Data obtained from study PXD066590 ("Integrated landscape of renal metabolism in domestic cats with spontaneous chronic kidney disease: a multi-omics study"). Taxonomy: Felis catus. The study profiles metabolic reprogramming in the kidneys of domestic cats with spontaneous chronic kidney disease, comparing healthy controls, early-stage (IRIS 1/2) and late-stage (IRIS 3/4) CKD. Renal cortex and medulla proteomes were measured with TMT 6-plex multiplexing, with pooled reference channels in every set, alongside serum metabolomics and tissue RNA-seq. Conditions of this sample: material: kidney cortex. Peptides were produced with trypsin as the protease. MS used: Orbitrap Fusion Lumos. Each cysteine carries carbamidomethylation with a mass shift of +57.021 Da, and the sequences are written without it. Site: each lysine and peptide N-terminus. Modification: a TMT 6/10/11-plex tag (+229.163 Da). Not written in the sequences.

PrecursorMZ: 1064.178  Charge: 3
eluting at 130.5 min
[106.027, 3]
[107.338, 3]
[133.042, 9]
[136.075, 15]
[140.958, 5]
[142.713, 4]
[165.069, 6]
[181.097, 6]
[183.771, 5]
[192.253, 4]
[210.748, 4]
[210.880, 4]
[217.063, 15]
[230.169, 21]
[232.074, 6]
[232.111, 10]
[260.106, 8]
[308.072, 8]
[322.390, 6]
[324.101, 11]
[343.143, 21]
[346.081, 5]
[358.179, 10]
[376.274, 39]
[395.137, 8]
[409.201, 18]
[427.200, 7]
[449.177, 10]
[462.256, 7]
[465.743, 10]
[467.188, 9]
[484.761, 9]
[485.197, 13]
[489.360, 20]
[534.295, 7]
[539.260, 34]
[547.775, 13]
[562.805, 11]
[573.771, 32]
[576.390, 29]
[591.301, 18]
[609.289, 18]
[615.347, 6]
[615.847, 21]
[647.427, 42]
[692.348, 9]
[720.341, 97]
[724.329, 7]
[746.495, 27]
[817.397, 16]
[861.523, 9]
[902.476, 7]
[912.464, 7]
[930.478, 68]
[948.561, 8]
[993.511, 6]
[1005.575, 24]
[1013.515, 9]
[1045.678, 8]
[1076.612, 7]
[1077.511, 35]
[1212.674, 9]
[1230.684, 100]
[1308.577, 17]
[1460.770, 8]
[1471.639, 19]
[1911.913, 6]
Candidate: MTEEPLM[+15.9949]CAYCVTEPGAGSDVASIK [near certain]
Mods: oxidation on M7; Formula: C129[13C]8H222N30[15N]2O46S4; Matched intensity: 71%; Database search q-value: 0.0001; Species: Felis catus; Neutral mass: 3189.512 Da; Order not fixed by the main ion series: M1-T2, C8-A9, C11-V12, T13-E14, P15-G16
Explained peaks: C(cam) immonium 133.042, Y immonium 136.075, whole tag 230.169, CA internal 232.074, CV-CO internal 232.111, CV internal 260.106, M[+15.9949]C internal 308.072, YC internal 324.101, PLM[+15.9949] internal 358.179, y1 376.274, CAY internal 395.137, b2 462.256, PGAGSD internal 485.197, y2 489.360, y3 576.390, b3 591.301, y11++ 615.847, y4 647.427, a4 692.348, b4 720.341, y5 746.495, b5 817.397, y6 861.523, b6-H2O 912.464, b6 930.478, y7 948.561, y8 1005.575, b7-CH4SO 1013.515, y9 1076.612, b7 1077.511, y11-H2O 1212.674, y11 1230.684, b9 1308.577, y13 1460.770, b10 1471.639